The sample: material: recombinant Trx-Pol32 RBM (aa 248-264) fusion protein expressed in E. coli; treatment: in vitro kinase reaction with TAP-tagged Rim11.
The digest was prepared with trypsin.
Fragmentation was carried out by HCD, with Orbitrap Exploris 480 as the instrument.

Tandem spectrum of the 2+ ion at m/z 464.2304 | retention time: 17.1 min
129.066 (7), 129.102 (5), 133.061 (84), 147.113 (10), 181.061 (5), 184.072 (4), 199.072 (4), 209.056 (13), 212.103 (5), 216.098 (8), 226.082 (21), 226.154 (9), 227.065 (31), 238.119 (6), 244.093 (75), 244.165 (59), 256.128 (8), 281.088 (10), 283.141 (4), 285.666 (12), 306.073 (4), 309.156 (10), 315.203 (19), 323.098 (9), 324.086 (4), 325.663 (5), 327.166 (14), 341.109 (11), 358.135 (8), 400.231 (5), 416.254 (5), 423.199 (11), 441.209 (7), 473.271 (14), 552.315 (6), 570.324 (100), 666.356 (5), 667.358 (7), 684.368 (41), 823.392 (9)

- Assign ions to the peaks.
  {"129.102": "y1-H2O", "147.113": "y1", "212.103": "int NP", "216.098": "a2", "226.082": "b2-H2O", "226.154": "y2-H2O", "227.065": "b2-NH3", "238.119": "int PGT-H2O", "244.093": "b2", "244.165": "y2", "256.128": "int PGT", "285.666": "y6^2", "315.203": "y3", "327.166": "int PGTA", "341.109": "b3-NH3", "358.135": "b3", "416.254": "y4", "473.271": "y5", "552.315": "y6-H2O", "570.324": "y6", "666.356": "y7-H2O", "684.368": "y7"}

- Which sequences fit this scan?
  DQNPGTAPK (99%)

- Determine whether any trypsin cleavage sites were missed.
  Missed sites: 0.

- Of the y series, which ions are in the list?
  y1, y2, y3, y4, y5, y6 and y7.

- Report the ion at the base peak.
  The peak at m/z 570.324 is y6: the last 6 residues (PGTAPK), charge 1+.